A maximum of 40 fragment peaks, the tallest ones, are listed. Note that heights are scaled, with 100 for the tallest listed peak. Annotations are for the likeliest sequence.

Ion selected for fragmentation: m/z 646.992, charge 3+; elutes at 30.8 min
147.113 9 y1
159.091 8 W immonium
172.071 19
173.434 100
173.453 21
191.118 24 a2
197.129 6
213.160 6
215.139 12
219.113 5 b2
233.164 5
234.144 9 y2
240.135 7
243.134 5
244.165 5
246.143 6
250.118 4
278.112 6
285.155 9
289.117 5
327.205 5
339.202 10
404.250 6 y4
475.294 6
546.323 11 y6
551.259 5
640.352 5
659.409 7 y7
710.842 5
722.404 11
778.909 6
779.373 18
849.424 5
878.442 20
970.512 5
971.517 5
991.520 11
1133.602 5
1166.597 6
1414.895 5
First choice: AFGGADTWATSNTIAAGISK (0.90)
PTMs: none | Bonds covered: 6 of 19 | From protein: Electron transfer flavoprotein small subunit (etfB1, Q188I4) | Position in protein: 89-108 | Protein's organism: Clostridioides difficile | Precursor neutral mass: 1937.954 Da | Residues the ladder does not order: A1-F2, G3-T13, G17-I18

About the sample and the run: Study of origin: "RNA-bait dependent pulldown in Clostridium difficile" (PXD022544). The sample derives from Clostridioides difficile 630. Bait RNAs coupled to adaptor-biotin streptavidin Dynabeads M-270; lysate applied, washed, eluted with LDS sample buffer; LC-MS/MS on Orbitrap Fusion. Sample details: strain: 630; material: cell lysate; extract: RNA-bait pull-down eluate (streptavidin beads). The digestion used trypsin. Mass spectrometer: Orbitrap Fusion. Fragmentation method: HCD.